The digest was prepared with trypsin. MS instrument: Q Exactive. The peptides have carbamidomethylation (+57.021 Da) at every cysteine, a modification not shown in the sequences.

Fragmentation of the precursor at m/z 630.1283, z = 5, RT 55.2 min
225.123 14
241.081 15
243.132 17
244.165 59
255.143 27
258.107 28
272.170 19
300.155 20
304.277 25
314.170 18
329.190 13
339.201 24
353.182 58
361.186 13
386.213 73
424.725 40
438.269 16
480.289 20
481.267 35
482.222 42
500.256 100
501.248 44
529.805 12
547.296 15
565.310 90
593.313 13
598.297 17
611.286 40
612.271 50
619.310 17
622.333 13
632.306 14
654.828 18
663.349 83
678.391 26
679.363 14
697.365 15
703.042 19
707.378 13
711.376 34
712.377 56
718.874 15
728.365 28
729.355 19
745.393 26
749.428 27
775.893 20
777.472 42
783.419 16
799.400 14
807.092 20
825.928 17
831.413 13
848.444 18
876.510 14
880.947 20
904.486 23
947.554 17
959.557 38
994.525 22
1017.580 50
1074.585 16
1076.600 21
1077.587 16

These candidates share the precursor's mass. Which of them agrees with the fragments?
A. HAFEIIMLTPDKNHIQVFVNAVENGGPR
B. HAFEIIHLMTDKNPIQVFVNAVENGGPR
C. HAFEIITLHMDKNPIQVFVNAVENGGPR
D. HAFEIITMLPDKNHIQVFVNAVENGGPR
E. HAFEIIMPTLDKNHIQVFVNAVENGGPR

B = HAFEIIHLMTDKNPIQVFVNAVENGGPR.

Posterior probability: 99%
Fragment ions: 225.123 internal-EI-H2O, 243.132 internal-EI, 255.143 y2-NH3, 272.170 y2, 300.155 internal-AVE, 329.190 y3, 339.201 internal-PIQ, 361.186 internal-FVN, 386.213 y4, 424.725 b7++, 438.269 internal-PIQV, 481.267 b8++, 500.256 y5, 598.297 b5, 611.286 y6-H2O, 612.271 y6-NH3, 654.828 b11++, 663.349 b17+++, 711.376 b6, 712.377 b18+++, 718.874 b12++, 728.365 y7, 745.393 b19+++, 775.893 b13++, 783.419 b20+++, 799.400 y8, 807.092 b21+++, 848.444 b7, 880.947 b15++, 994.525 b17++